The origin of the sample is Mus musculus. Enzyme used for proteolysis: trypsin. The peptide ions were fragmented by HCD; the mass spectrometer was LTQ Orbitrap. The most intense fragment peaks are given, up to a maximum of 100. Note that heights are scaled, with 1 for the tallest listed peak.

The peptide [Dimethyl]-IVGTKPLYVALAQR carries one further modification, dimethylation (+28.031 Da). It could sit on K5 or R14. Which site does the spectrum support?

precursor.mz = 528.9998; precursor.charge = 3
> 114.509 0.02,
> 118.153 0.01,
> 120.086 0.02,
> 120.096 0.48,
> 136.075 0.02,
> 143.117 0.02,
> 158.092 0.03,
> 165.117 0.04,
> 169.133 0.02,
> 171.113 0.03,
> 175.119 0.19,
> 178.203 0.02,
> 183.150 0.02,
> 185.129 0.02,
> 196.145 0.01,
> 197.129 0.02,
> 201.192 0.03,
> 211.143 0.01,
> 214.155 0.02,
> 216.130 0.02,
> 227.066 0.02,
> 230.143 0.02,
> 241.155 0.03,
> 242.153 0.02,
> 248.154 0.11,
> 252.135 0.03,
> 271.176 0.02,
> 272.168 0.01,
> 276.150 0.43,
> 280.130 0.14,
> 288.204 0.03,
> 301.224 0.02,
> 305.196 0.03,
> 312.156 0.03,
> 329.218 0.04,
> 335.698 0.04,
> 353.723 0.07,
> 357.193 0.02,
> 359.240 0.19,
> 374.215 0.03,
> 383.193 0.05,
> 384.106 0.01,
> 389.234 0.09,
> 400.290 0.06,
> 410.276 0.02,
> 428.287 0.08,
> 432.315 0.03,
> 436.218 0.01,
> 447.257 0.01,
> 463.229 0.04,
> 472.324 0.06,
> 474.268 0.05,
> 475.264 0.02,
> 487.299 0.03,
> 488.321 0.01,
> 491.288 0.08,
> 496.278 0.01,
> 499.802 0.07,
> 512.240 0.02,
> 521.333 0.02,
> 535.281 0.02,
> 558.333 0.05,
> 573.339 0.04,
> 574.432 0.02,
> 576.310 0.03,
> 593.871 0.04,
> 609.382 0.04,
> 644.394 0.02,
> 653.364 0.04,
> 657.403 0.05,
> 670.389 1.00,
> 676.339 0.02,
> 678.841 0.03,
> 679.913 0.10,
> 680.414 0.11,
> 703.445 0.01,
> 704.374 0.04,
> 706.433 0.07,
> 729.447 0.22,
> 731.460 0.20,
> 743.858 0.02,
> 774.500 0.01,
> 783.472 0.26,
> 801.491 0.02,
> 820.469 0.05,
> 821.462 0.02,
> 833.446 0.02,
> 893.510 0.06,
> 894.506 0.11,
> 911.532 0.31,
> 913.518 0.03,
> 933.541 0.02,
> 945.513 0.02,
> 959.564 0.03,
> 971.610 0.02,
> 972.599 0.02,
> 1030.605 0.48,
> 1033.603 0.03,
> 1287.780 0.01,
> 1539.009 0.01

Site: K5. Peptide: [Dimethyl]-IVGTK[Dimethyl]PLYVALAQR. Judged by y1 at 175.119, y6 at 657.403 and y9 at 1030.605, the fit is to K5 and not to R14.

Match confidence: 0.90
Peak assignments:
136.08 → imm. Y
158.09 → y1-NH3
175.12 → y1
374.22 → y3
487.30 → y4
558.33 → y5
593.87 → y10(2+)
644.39 → y11(2+)
657.40 → y6
820.47 → y7
1030.61 → y9
1287.78 → y11